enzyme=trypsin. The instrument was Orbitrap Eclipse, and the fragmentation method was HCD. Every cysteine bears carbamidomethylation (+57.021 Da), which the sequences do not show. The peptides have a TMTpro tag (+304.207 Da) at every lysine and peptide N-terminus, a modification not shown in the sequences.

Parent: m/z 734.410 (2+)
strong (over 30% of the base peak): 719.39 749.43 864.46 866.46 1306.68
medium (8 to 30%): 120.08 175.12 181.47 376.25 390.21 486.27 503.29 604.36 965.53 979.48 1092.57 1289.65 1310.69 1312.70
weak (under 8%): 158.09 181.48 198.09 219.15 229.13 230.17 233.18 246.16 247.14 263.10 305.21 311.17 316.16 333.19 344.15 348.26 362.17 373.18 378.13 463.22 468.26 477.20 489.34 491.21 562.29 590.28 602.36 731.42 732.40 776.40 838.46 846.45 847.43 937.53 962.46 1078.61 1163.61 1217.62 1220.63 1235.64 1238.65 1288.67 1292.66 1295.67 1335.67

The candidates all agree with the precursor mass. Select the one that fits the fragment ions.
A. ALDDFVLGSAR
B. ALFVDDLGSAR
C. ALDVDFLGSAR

Candidate A, ALDDFVLGSAR. Ion types: b and y; matched: 17 for A, 11 for B and 13 for C.

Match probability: 0.99
Peaks accounted for: 749.43: y7, 864.46: y8, 719.39: b4, 866.46: b5, 175.12: y1, 965.53: b6, 376.25: b1, 1092.57: y10, 503.29: y5, 486.27: y5-NH3, 390.21: y4, 120.08: immonium F, 979.48: y9, 604.36: b3, 158.09: y1-NH3, 373.18: y4-NH3, 348.26: a1, 305.21: cleaved tag, 344.15: internal-LDD, 246.16: y2, 602.36: y6, 838.46: a5, 362.17: internal-DFV, 378.13: internal-DDF, 316.16: y3-NH3, 847.43: y8-NH3, 229.13: y2-NH3, 489.34: b2, 477.20: internal-DDFV, 333.19: y3, 247.14: internal-FV, 846.45: y8-H2O, 263.10: internal-DF, 731.42: y7-H2O, 962.46: y9-NH3, 732.40: y7-NH3, 491.21: internal-LDDF, 1078.61: b7, 937.53: a6, 219.15: internal-FV-CO